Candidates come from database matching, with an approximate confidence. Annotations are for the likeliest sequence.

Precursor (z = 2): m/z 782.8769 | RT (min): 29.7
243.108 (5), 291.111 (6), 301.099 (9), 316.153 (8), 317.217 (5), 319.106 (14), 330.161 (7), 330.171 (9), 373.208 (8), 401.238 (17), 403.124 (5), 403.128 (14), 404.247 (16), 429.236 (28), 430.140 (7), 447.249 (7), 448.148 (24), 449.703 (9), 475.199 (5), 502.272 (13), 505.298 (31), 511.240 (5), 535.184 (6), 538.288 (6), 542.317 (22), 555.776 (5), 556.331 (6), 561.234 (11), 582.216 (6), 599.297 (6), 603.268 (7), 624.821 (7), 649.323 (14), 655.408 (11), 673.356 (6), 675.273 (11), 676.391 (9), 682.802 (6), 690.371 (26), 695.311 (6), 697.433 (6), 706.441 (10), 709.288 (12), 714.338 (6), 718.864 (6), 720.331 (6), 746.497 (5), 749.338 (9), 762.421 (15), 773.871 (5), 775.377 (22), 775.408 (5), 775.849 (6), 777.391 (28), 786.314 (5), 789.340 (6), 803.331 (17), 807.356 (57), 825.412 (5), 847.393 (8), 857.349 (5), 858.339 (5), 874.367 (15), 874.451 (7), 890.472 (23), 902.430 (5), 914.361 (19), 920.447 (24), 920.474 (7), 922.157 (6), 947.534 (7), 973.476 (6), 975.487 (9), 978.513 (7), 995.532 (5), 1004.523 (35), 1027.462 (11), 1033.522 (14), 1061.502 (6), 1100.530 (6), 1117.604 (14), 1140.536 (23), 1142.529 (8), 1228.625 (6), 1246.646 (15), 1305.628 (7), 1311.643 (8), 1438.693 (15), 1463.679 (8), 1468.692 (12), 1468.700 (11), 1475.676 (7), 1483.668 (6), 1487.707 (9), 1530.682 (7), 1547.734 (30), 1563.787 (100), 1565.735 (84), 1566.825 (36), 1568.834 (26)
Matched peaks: 291.111 = a2+; 301.099 = b2-H2O+; 317.217 = y3+; 319.106 = b2+; 404.247 = y4+; 430.140 = b3-H2O+; 448.148 = b3+; 505.298 = y5+; 561.234 = b4+; 673.356 = y6-H2O+; 675.273 = b5+; 762.421 = y7+; 773.871 = p-H2O++; 786.314 = b6-NH3+; 803.331 = b6+; 857.349 = b7-NH3+; 874.367 = b7+; 890.472 = y8+; 1004.523 = y9+; 1117.604 = y10+; 1228.625 = y11-H2O+; 1246.646 = y11+
Candidates, best first:
1. (cam)-C(cam)TELNQAWTSLGK (0.70)
Neutral mass: 1563.739 Da

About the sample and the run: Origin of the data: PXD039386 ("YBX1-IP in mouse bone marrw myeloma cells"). Organism: Mus musculus. Conditions of this sample: material: bone marrow myeloma cells; treatment: immunoprecipitation with anti-YBX1 antibody; extract: YBX1 immunoprecipitate, in-gel trypsin digest. The proteins underwent trypsin digestion. How were the spectra acquired? On Q Exactive HF, using CID.